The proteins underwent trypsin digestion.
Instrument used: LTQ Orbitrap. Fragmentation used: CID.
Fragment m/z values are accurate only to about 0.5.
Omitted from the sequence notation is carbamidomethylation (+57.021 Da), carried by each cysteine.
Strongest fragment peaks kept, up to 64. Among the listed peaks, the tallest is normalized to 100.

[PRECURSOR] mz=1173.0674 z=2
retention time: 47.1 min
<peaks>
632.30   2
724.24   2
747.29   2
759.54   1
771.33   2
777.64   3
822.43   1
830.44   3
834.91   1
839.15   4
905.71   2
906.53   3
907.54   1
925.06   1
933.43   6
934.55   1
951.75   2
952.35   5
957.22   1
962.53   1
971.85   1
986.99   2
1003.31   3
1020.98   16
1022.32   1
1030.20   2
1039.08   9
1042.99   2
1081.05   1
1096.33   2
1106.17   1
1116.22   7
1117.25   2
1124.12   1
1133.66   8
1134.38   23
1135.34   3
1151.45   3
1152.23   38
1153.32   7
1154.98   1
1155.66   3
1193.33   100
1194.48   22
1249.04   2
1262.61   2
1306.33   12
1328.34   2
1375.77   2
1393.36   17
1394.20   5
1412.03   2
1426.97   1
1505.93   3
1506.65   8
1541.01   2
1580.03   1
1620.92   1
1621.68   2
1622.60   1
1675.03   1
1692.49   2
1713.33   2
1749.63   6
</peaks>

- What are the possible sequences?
  FLGDYGADLSIPYWDNTAAQK (0.90)

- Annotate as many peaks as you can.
  - 839.15: b8+
- 933.43: y8+
- 934.55: y8+ 13C
- 952.35: b9+
- 1039.08: b10+
- 1042.99: y19++
- 1096.33: y9+
- 1134.38: b11-H2O+
- 1135.34: b11-H2O+ 13C
- 1152.23: b11+
- 1153.32: b11+ 13C
- 1193.33: y10+
- 1194.48: y10+ 13C
- 1306.33: y11+
- 1393.36: y12+
- 1394.20: y12+ 13C
- 1506.65: y13+
- 1621.68: y14+
- 1622.60: y14+ 13C
- 1713.33: b15+
- 1749.63: y16+

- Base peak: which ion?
  Peak m/z 1193.33 -> y10+: the last 10 residues (PYWDNTAAQK), charge 1+.

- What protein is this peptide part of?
  Phosphoribosylformylglycinamidine cyclo-ligase (Amuc_0457, B2UNI3), residues 255 to 275.

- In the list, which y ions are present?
  y8, y9, y10, y11, y12, y13, y14, y16 and y19.

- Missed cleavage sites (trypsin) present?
  None were missed.